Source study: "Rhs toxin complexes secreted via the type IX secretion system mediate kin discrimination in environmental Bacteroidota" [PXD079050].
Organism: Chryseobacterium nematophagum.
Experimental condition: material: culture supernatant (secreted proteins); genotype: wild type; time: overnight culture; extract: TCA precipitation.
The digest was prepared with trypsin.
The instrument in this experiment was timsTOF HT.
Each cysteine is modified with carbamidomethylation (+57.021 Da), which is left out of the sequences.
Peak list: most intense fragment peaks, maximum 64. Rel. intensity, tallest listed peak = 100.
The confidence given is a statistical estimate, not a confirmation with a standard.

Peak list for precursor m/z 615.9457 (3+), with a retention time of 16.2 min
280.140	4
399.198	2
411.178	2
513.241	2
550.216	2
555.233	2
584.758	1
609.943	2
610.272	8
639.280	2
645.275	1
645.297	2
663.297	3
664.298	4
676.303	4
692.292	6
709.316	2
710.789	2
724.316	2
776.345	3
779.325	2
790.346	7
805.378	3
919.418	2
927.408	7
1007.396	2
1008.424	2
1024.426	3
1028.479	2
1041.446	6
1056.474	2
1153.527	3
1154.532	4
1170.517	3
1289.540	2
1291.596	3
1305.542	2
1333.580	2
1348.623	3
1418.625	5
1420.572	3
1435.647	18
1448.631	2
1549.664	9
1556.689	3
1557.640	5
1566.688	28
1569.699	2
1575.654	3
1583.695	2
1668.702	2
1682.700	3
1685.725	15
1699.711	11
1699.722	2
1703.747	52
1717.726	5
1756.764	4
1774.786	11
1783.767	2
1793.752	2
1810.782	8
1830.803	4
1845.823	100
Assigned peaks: 399.198 (y3), 513.241 (y4), 676.303 (y5), 790.346 (y6), 927.408 (y7), 1041.446 (y8), 1154.532 (y9), 1291.596 (y10), 1348.623 (y11), 1435.647 (y12), 1566.688 (y13), 1703.747 (y14), 1774.786 (y15), 280.140 (b3), 411.178 (b4), 555.233 (b6), 692.292 (b7), 805.378 (b8), 919.418 (b9), 1056.474 (b10), 1170.517 (b11), 1333.580 (b12), 724.316 (b13²⁺), 1699.711 (b15), 1024.426 (y8-NH3), 1418.625 (y12-NH3), 709.316 (y12-H2O²⁺), 1549.664 (y13-NH3), 1685.725 (y14-H2O), 1756.764 (y15-H2O), 1682.700 (b15-NH3), 664.298 (a7), 1028.479 (a10), 609.943 (precursor-H2O³⁺), 610.272 (precursor-NH3³⁺), 1845.823 (precursor)
Candidates, best first:
- AAHMSGHLNHNYNHDK, 99%
PTMs: none | Chemical formula: C77H112N28O24S | Calculated monoisotopic mass: 1844.8125 Da | Explained intensity: 82% | Precursor neutral mass: 1844.815 Da | Order taken from the database: H14-D15